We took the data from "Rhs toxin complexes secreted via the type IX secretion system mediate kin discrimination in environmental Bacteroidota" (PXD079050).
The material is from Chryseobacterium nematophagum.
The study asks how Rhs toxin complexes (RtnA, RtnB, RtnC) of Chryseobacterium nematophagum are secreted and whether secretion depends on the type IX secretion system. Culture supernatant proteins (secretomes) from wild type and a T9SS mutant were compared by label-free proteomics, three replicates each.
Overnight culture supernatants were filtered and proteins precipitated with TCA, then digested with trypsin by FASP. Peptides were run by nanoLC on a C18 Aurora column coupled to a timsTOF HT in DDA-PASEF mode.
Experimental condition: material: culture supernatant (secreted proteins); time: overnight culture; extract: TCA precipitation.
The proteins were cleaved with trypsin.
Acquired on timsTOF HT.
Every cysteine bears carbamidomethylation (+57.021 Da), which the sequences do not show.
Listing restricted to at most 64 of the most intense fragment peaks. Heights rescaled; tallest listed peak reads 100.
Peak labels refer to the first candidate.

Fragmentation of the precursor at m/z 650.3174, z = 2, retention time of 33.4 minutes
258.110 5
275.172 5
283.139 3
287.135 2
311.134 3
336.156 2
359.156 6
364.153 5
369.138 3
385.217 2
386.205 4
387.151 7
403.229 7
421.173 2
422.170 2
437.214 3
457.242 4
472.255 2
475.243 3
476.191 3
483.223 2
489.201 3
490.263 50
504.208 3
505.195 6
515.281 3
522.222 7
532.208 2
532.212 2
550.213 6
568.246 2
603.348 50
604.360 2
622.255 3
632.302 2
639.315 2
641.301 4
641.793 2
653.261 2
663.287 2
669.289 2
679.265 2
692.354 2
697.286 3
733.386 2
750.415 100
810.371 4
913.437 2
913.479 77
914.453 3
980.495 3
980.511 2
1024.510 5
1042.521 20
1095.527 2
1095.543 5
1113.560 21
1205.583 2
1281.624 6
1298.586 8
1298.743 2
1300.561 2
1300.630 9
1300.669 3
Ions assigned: y3 +AGK = 275.172, y4 +Q = 403.229, y5 +S = 490.263, y6 +L = 603.348, y7 +F = 750.415, y8 +Y = 913.479, y8(2+) = 457.242, y9 +E = 1042.521, y10 +A = 1113.560, b3 +GEA = 258.110, b4 +E = 387.151, b5 +Y = 550.213, b6 +F = 697.286, b7 +L = 810.371, y4-17 = 386.205, y5-18 = 472.255, y7-17 = 733.386, y9-18 = 1024.510, y10-18 = 1095.543, b4-18 = 369.138, b5-18 = 532.208, a4 = 359.156, a5 = 522.222, a6 = 669.289, int. SQA = 287.135, int. AEY = 364.153
Peptide call: GEAEYFLSQAGK (prob. 0.50); or GEAEYFISQAGK (prob. 0.50)
The sequence fits with Ile and with Leu.
Precursor neutral mass: 1298.620 Da